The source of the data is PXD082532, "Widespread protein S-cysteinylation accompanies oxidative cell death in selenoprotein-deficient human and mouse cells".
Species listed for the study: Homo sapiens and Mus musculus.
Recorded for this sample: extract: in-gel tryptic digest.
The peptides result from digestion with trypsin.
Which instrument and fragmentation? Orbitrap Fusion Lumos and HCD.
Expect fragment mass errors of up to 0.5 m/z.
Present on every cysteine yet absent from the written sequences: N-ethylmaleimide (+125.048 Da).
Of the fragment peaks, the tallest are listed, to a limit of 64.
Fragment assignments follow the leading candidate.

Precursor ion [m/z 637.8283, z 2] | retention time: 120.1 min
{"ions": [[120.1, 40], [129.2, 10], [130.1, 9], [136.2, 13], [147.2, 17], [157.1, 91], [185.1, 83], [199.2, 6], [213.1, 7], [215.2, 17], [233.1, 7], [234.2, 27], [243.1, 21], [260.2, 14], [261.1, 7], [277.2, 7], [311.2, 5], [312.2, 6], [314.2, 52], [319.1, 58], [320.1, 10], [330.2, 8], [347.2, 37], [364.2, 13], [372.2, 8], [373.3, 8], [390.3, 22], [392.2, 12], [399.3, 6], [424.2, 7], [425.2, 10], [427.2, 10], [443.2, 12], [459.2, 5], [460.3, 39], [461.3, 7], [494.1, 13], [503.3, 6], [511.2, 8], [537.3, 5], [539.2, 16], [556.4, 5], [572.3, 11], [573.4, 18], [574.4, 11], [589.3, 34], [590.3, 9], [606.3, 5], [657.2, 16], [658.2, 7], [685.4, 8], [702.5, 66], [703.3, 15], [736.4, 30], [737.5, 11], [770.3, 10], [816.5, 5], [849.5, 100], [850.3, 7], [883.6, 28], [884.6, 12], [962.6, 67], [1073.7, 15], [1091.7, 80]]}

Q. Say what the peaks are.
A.
mz,ion
147.2,y1
234.2,y2
347.2,y3
460.3,y4
573.4,y5
736.4,y6
883.6,y7
392.2,b2
539.2,b3
702.5,b4
129.2,y1-H2O
330.2,y3-NH3
556.4,y5-NH3
364.2,a2
511.2,a3
120.1,immonium F
136.2,immonium Y
461.3,y4 isotope
703.3,b4 isotope
737.5,y6 isotope
884.6,y7 isotope

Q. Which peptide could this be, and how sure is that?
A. {"CYFYLLISK": 0.99}

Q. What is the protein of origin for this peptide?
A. BRCA2 and CDKN1A-interacting protein (BCCIP, Q9P287, Homo sapiens), residues 216 to 224.

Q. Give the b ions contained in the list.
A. b2, b3 and b4.

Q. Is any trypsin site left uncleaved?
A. None were missed.

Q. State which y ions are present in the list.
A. y1, y2, y3, y4, y5, y6 and y7.